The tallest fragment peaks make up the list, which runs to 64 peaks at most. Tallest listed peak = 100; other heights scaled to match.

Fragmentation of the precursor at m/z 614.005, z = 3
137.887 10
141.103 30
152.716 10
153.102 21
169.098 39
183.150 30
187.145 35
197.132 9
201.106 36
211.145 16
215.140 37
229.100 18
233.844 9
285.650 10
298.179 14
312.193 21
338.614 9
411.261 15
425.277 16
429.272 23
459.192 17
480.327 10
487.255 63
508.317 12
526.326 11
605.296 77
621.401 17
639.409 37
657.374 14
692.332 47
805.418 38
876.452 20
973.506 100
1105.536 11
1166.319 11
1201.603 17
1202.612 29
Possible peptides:
  LTITPIPMPALSPTMEK [99%]
Molecular formula: C83H142N18O24S2
Theoretical neutral mass: 1838.9886 Da
Intensity explained: 85%
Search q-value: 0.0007
Neutral mass: 1838.993 Da
Specificity: one end was not made by the enzyme
Residues whose order the peaks leave open: L1-T2, I3-T4, P7-M8, P13-K17
Ions assigned:
141.103: internal PA-CO
169.098: internal PA
183.150: internal PI-CO
187.145: a2
197.132: b2-H2O
201.106: internal PM-CO
211.145: internal PI
215.140: b2
229.100: internal PM
298.179: internal LSP
312.193: internal ITP
411.261: b4-H2O
425.277: internal ITPI
429.272: b4
459.192: internal PTME
487.255: y9²⁺
508.317: b5-H2O
526.326: b5
605.296: y5
621.401: b6-H2O
639.409: b6
692.332: y6
805.418: y7
876.452: y8
973.506: y9
1201.603: y11

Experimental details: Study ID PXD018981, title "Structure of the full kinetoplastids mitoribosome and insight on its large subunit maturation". The study's record names Leishmania tarentolae and Trypanosoma cruzi cruzi. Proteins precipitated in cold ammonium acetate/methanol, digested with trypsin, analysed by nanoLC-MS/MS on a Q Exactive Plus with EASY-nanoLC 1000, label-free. The enzyme used for digestion was trypsin.